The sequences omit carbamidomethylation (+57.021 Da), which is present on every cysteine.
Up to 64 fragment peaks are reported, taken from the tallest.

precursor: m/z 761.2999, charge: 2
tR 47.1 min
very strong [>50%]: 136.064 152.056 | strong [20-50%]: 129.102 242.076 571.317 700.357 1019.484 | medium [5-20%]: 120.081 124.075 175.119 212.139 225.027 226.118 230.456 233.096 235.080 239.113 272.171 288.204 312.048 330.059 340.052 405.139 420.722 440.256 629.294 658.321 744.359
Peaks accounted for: 175.12 [y1 +R], 288.20 [y2 +L], 571.32 [y5 +GPE], 700.36 [y6 +E], 1019.48 [y9 +STM], 225.03 [b2 +S(ph)G], 340.05 [b3 +D], 242.08 [b3-98], 405.14 [b4-98]
Matches:
* S(ph)GDYSTMEGPELR (firm, 99%)
PTMs: phosphorylation on S1 | Formula: C59H93N16O27PS | Monoisotopic mass: 1520.5854 Da | Mass error: -0.1 ppm | Matched intensity: 35% | Bond coverage: 7 of 12 | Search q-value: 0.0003 | Taxon: Homo sapiens | Neutral mass: 1520.585 Da | Order taken from the database: S1-G2, S5-M7, G9-E11

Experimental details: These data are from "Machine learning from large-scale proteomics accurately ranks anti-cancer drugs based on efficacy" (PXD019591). The sample analysed here came from Homo sapiens. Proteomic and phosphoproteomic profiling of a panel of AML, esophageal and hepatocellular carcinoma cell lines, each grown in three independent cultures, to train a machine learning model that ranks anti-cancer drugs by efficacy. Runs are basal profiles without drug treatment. Recorded for this sample: material: cancer cell line. The proteins were cleaved with trypsin. The experiment used Q Exactive Plus as its mass spectrometer.